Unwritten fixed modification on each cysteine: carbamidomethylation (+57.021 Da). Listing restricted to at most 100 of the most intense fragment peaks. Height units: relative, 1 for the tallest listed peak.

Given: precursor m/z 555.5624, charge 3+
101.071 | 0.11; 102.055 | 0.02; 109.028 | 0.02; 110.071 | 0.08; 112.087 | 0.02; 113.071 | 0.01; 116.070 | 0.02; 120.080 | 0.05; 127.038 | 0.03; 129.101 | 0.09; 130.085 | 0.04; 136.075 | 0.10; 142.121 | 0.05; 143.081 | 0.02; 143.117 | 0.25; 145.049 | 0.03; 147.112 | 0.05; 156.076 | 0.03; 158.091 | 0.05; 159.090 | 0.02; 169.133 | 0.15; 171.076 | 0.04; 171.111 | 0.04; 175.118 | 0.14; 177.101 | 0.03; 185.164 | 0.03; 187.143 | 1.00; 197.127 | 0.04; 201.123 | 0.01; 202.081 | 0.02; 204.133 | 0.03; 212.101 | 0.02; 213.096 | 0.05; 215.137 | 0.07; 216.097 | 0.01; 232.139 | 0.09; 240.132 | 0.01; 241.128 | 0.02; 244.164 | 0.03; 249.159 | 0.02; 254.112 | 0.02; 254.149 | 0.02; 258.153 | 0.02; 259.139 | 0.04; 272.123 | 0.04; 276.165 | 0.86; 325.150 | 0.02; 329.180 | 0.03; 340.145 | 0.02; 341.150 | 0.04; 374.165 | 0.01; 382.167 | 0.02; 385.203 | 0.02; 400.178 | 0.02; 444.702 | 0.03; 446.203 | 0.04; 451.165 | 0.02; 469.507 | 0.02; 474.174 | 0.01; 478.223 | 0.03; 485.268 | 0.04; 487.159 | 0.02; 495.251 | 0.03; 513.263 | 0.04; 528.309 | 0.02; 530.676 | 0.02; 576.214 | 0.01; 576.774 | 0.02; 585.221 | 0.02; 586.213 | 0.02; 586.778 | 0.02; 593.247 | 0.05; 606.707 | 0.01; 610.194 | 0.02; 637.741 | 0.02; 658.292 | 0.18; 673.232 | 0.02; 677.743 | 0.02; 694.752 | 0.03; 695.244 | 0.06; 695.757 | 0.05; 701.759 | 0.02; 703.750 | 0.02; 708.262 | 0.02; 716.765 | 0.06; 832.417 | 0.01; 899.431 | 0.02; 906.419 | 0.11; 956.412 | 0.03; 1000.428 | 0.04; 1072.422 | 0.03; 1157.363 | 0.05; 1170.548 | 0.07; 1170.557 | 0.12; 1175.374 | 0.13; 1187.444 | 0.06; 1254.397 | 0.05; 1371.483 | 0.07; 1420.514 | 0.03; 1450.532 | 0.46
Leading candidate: TIPVGYSSNDDSDTR with a calcium ion in place of two protons (+37.947 Da) (unlocalised) (0.40)
Fragment ions:
175.118  y1
276.165  y2
478.223  y4
593.247  y5
1450.532  y13
215.137  b2
1072.422  b10
1187.444  b11
158.091  y1-NH3
258.153  y2-H2O
259.139  y2-NH3
374.165  y3-NH3
716.765  y13-H2O^2+
197.127  b2-H2O
1371.483  b13-H2O
187.143  a2
202.081  int(SN)
254.149  int(PVG)
112.087  imm. R-NH3
136.075  imm. Y

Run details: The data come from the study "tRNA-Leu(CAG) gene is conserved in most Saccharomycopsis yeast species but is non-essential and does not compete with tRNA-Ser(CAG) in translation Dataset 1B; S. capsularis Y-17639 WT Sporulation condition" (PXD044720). The sample was sourced from Saccharomycopsis capsularis. Conditions of this sample: strain: Y-17639; genotype: wild type; material: cells; medium: YM agar; time: 24 days; condition: sporulation. The proteins were cleaved with trypsin. Acquisition was done on Q Exactive. Charge deconvolution was applied to those fragments whose charge was readable.